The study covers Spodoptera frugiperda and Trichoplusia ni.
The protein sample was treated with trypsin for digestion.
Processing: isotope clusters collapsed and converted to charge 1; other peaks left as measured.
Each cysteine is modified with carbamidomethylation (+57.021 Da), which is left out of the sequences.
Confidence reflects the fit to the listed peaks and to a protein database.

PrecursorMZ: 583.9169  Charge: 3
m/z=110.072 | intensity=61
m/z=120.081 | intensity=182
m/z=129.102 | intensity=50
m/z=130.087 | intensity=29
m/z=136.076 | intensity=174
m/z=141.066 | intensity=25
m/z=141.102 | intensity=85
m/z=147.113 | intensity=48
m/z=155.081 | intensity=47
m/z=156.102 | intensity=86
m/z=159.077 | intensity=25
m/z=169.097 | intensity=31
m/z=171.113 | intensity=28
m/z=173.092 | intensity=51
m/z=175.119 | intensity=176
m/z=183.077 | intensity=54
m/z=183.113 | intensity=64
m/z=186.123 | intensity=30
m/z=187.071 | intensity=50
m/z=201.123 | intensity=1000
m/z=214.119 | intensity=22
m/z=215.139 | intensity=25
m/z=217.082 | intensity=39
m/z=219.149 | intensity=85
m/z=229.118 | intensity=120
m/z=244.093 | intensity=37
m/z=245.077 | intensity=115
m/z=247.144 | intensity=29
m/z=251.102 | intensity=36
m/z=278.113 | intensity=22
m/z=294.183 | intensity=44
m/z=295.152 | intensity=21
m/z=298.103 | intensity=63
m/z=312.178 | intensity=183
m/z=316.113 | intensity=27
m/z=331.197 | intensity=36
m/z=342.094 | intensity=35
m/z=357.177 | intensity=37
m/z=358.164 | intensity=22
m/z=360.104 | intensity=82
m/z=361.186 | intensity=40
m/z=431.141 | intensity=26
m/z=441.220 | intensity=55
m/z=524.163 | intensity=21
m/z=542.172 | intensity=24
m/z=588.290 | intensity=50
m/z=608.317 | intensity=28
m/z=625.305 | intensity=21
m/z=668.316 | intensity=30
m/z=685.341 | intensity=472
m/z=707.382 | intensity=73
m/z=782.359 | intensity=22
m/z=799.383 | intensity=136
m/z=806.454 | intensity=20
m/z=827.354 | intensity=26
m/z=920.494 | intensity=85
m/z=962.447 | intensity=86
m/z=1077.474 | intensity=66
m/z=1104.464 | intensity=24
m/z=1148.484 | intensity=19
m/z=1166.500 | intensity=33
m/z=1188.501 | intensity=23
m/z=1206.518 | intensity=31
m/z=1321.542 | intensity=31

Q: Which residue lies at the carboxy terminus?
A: Arginine [R].

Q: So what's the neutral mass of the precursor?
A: 1748.729 Da [(m/z − 1.00728) × 3].

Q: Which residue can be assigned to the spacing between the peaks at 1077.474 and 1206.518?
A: The peaks are 129.044 apart, matching glutamate (E) with residue mass 129.043.

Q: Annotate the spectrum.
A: 175.119 is y1 +R; 312.178 is y2 +H; 441.220 is y3 +E; 588.290 is y4 +F; 685.341 is y5 +P; 799.383 is y6 +N; 962.447 is y7 +Y; 1077.474 is y8 +D; 1206.518 is y9 +E; 1321.542 is y10 +D; 229.118 is b2 +DI; 358.164 is b3 +E; 295.152 is y2-NH3; 668.316 is y5-NH3; 782.359 is y6-NH3; 1188.501 is y9-H2O; 201.123 is a2; 159.077 is int(AD-CO); 187.071 is int(AD); 217.082 is int(DE-CO); 245.077 is int(DE); 278.113 is int(YN); 298.103 is int(EAD-H2O); 316.113 is int(EAD); 342.094 is int(DED-H2O); 360.104 is int(DED); 431.141 is int(ADED); 110.072 is immonium H; 120.081 is immonium F; 136.076 is immonium Y

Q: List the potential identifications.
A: DIEADEDYNPFEHR (very high, 99%)

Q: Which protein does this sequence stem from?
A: Proton-coupled amino acid transporter-like protein CG1139 isoform X1 (LOC118268686, A0A9R0D3U9, Spodoptera frugiperda), residues 76 to 89; the same sequence is also encoded elsewhere (other genes: 2).